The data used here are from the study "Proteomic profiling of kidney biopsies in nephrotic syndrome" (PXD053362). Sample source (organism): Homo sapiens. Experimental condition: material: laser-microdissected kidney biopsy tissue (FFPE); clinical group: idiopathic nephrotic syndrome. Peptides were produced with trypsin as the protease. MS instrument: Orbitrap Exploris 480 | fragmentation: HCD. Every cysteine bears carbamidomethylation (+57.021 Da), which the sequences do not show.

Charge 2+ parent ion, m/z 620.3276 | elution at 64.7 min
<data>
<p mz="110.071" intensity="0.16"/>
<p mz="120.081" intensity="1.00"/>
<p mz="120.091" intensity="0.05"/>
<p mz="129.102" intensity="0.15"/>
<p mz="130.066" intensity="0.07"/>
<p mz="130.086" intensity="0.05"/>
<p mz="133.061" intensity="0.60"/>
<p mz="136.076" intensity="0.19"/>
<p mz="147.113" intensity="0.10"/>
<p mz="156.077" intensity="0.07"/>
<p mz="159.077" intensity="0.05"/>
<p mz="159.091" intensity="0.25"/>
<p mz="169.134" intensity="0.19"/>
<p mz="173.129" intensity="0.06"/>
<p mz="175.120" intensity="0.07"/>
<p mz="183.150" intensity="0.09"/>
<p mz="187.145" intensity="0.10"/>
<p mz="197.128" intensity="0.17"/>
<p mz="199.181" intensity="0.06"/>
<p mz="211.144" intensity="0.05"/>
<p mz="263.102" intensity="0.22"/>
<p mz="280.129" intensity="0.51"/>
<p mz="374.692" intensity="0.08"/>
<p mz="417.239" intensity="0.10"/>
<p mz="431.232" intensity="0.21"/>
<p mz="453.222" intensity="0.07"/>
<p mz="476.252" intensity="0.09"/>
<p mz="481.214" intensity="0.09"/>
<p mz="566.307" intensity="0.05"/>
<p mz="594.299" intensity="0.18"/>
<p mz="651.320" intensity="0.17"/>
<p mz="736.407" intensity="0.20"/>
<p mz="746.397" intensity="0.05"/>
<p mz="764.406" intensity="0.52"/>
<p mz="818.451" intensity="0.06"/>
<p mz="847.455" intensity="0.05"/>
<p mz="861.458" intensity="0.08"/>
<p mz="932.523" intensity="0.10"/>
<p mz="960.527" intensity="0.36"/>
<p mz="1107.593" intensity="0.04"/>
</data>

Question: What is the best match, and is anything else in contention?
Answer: GGQTHLGLPVFN
P(correct): 0.99

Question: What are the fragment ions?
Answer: imm. H = 110.071, imm. F = 120.081, y1 = 133.061, internal PV-CO = 169.134, internal LP-CO = 183.150, internal PV = 197.128, internal LP = 211.144, y2-NH3 = 263.102, y2 = 280.129, b9 2+ = 431.232, a5 = 453.222, y4 = 476.252, b5 = 481.214, a6 = 566.307, b6 = 594.299, b7 = 651.320, a8 = 736.407, b8-H2O = 746.397, b8 = 764.406, b9 = 861.458, b10 = 960.527, b11 = 1107.593

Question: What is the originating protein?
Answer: Succinate--CoA ligase [ADP/GDP-forming] subunit alpha, mitochondrial (SUCLG1, P53597), residues 91 to 102.